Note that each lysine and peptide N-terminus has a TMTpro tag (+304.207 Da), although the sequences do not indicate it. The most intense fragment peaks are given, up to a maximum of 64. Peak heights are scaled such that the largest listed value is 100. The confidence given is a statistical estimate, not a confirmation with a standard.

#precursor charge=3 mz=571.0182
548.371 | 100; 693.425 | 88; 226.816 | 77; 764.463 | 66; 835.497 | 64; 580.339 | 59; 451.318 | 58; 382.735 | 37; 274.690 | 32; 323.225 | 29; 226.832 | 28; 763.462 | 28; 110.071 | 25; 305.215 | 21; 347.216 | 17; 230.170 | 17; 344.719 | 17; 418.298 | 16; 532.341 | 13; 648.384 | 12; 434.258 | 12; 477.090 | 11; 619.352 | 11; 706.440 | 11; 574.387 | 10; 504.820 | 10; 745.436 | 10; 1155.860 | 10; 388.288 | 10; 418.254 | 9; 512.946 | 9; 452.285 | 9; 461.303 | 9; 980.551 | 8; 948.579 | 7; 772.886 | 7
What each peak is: {"y1": 451.318, "y2": 548.371, "y2++": 274.690, "y4": 706.440, "y5": 763.462, "b1": 452.285, "b3": 580.339, "b4": 693.425, "b5": 764.463, "b6": 835.497, "b7": 948.579, "y4-H2O++": 344.719, "intact tag": 305.215}
Likeliest peptide: FGALAALGGTPK, probability 99%
Mods: only the fixed ones; Error: +0.1 ppm; Bonds covered: 9 of 11; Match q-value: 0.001; Protein: Hypothetical abductin-like protein (Bd0416, Q6MQP4); Position in protein: 199-210; Measured neutral mass: 1710.033 Da

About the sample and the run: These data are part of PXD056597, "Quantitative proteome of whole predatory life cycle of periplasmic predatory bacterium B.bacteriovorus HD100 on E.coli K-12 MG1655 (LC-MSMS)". Source species: Bdellovibrio bacteriovorus HD100. Experimental condition: strain: HD100 and K-12 MG1655; material: cell pellet; genotype: wild type; medium: Ca/HEPES buffer. Enzyme used for proteolysis: trypsin. Instrument: Orbitrap Fusion Lumos.